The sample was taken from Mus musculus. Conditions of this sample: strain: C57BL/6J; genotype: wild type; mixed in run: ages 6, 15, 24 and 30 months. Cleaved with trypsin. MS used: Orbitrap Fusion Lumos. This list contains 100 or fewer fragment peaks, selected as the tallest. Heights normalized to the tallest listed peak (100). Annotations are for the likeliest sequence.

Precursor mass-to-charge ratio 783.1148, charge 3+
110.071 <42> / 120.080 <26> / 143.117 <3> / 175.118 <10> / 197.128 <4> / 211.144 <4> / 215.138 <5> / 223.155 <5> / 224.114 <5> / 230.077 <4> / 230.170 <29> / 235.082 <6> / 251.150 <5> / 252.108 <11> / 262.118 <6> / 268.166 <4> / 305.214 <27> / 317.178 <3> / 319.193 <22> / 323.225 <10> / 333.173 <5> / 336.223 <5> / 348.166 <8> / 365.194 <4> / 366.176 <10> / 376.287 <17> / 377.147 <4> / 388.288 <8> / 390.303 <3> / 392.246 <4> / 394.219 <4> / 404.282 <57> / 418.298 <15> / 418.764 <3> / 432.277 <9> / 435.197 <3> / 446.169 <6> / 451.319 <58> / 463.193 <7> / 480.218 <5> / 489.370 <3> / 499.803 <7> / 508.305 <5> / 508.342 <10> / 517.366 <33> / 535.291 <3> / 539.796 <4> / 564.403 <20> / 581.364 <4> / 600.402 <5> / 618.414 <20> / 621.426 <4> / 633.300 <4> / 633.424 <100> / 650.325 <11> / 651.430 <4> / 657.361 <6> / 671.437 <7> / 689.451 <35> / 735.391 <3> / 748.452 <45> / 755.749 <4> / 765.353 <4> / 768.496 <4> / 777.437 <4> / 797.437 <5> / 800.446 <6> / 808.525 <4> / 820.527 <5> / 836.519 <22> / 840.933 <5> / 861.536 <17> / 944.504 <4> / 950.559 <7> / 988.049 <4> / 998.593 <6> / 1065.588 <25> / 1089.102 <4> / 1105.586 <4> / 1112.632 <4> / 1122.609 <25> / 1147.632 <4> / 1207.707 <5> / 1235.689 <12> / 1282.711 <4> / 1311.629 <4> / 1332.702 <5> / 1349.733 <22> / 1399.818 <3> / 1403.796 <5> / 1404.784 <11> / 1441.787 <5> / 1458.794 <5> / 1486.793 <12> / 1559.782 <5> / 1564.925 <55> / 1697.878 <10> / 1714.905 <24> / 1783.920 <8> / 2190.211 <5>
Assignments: y1 at 451.32; y2 at 564.40; y3 at 633.42; y4 at 748.45; y5 at 861.54; y6 at 998.59; y6^2 at 499.80; y7 at 1112.63; b1 at 404.28; b2 at 517.37; b3 at 618.41; b4 at 689.45; b5 at 836.52; b6 at 950.56; b7 at 1065.59; b8 at 1122.61; b9 at 1235.69; b10 at 1349.73; b11 at 1486.79; b12^2 at 800.45; b13 at 1714.91; b14 at 1783.92; y8-H2O at 1207.71; b3-H2O at 600.40; b4-H2O at 671.44; b8-NH3 at 1105.59; b10-NH3 at 1332.70; b11-NH3^2 at 735.39; b13-NH3 at 1697.88; a1 at 376.29; a2 at 489.37; a5 at 808.53; a11 at 1458.79; prec-NH3^3 at 777.44; internal IT-H2O at 197.13; internal IT at 215.14; internal HL-CO at 223.16; internal NH-CO at 224.11; internal ND at 230.08; internal HL at 251.15; internal NH at 252.11; internal FN at 262.12; internal LNH at 365.19; internal HLD at 366.18; internal FND at 377.15; internal HLDS[-18.0106] at 435.20; internal NHLD at 480.22; Imm-H at 110.07; Imm-F at 120.08; cleaved tag at 305.21
Candidate peptides:
- [+304.2071]-VITAFNDGLNHLDS[-18.0106]LK[+304.2071] (prob. 0.90)
Modified residues: a TMTpro tag on the N-terminus, dehydration on S14 and a TMTpro tag on K16 | Formula: C94[13C]14H173N23[15N]4O30 | Calculated monoisotopic mass: 2346.3193 Da | Observed mass: 2346.323 Da | Residues whose order the peaks leave open: none